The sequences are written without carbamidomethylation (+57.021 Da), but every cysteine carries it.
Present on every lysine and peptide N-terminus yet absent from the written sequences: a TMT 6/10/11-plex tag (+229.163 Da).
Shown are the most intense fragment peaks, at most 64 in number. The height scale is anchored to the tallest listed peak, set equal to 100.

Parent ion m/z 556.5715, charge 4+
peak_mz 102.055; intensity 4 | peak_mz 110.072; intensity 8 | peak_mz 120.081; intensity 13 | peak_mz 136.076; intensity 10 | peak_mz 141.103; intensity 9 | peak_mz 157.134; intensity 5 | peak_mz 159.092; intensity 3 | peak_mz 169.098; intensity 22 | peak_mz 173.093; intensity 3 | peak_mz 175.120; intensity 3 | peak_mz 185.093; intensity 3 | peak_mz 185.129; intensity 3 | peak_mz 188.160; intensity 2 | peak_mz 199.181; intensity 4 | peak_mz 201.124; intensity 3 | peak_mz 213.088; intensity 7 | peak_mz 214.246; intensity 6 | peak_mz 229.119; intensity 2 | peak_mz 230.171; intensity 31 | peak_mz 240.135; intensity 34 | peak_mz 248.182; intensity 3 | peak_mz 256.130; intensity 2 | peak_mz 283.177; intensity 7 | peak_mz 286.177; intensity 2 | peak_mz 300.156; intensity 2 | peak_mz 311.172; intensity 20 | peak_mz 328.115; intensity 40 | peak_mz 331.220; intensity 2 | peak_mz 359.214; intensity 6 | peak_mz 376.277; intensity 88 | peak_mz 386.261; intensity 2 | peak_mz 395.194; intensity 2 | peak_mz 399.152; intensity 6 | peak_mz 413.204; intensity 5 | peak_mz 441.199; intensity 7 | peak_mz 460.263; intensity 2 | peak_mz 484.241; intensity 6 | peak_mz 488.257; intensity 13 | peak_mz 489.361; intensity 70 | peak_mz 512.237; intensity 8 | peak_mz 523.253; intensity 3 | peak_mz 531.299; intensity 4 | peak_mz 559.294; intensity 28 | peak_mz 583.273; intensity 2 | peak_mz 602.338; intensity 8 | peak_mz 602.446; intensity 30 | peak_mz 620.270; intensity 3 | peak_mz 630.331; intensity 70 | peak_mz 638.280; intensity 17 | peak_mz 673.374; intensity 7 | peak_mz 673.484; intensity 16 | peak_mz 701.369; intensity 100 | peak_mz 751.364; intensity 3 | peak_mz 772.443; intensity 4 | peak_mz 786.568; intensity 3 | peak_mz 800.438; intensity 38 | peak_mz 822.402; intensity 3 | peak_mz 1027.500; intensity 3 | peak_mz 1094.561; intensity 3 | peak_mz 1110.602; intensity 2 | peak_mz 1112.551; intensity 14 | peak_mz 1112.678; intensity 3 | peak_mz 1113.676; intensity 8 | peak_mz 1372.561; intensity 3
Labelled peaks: 376.277 (y1 +K) | 489.361 (y2 +L) | 602.446 (y3 +L) | 673.484 (y4 +A) | 786.568 (y5 +L) | 1113.676 (y8 +PDD) | 359.214 (b1 +E) | 488.257 (b2 +E) | 559.294 (b3 +A) | 630.331 (b4 +A) | 701.369 (b5 +A) | 800.438 (b6 +V) | 1110.602 (b10) | 331.220 (a1) | 460.263 (a2) | 531.299 (a3) | 602.338 (a4) | 673.374 (a5) | 772.443 (a6) | 141.103 (PA-CO internal) | 157.134 (LA-CO internal) | 169.098 (PA internal) | 185.093 (PD-CO internal) | 185.129 (LA internal) | 201.124 (DL-CO internal) | 213.088 (PD internal) | 229.119 (DL internal) | 240.135 (PAA internal) | 300.156 (DLA internal) | 311.172 (PAAA internal) | 328.115 (PDD internal) | 399.152 (APDD internal) | 441.199 (PDDL internal) | 512.237 (PDDLA internal) | 523.253 (PAAAPD internal) | 102.055 (E immonium) | 230.171 (tag ion)
Rank 1: EEAAAVPAAAPDDLALLK 99%
Modified residues: only the fixed ones
Molecular formula: C94[13C]8H169N21[15N]2O31
Calculated mass: 2222.2564 Da
Mass error: +0.2 ppm
Intensity explained: 84%
Bond coverage: 12 of 17
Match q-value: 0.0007

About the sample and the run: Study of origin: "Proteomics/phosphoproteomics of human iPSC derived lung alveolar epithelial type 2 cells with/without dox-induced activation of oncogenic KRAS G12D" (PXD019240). The sample material stems from Homo sapiens. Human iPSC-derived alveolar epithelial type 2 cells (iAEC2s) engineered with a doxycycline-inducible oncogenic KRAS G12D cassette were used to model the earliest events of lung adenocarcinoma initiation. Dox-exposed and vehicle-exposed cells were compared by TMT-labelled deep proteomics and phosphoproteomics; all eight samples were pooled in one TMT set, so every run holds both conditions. The sample: strain: iPSC line with NKX2-1 GFP and SFTPC tdTomato reporters; material: iPSC-derived alveolar epithelial type 2 cells; genotype: doxycycline-inducible KRAS G12D in AAVS1; extract: whole proteome; tmt mix: doxycycline vs vehicle. For digestion, trypsin was used. Source instrument: Q Exactive HF-X. Fragment m/z values are singly charged equivalents where a charge could be assigned, and as recorded otherwise.